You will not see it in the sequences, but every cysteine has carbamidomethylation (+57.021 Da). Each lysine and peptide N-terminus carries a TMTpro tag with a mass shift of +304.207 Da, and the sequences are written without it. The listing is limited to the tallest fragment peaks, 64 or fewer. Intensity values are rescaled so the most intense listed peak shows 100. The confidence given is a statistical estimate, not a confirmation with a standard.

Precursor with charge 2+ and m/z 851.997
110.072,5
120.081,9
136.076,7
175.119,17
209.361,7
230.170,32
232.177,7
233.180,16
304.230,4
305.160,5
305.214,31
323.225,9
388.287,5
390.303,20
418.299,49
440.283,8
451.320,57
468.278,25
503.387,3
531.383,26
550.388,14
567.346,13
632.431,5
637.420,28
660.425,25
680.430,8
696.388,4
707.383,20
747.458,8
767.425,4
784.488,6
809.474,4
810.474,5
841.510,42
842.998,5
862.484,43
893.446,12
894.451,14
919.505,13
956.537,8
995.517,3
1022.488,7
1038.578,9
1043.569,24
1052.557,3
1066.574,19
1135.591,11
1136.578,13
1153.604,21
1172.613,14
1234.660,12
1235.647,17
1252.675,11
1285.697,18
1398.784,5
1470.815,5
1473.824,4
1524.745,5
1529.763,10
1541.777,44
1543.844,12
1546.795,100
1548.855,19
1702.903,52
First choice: LLESN[+0.9840]GFSVK (prob. 99%)
Modifications: deamidation on N5
Elemental formula: C65[13C]14H129N13[15N]4O23
Calculated mass: 1701.9798 Da
Observed mass: 1701.979 Da
Residues whose order the peaks leave open: none
Annotation:
  451.320 y1
  418.299 b1
  862.484 b5
  841.510 y5
  305.214 whole tag
  637.420 y3
  531.383 b2
  660.425 b3
  1043.569 y7
  1153.604 b8
  390.303 a1
  1066.574 b7
  1285.697 y9
  1235.647 b9-NH3
  550.388 y2
  1172.613 y8
  919.505 b6
  1136.578 b8-NH3
  1234.660 b9-H2O
  1135.591 b8-H2O
  1252.675 b9
  1038.578 a7
  120.081 imm(F)
  747.458 b4
  956.537 y6
  784.488 y4
  842.998 prec-H2O++
  632.431 a3
  503.387 a2

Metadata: Sample species: Python bivittatus. The sample: material: heart ventricle tissue; mixed: pooled feeding timepoints (TMT multiplex). Proteins were subjected to digestion with trypsin. Instrument of acquisition: Q Exactive HF-X. Processing: isotope clusters collapsed and converted to charge 1; other peaks left as measured.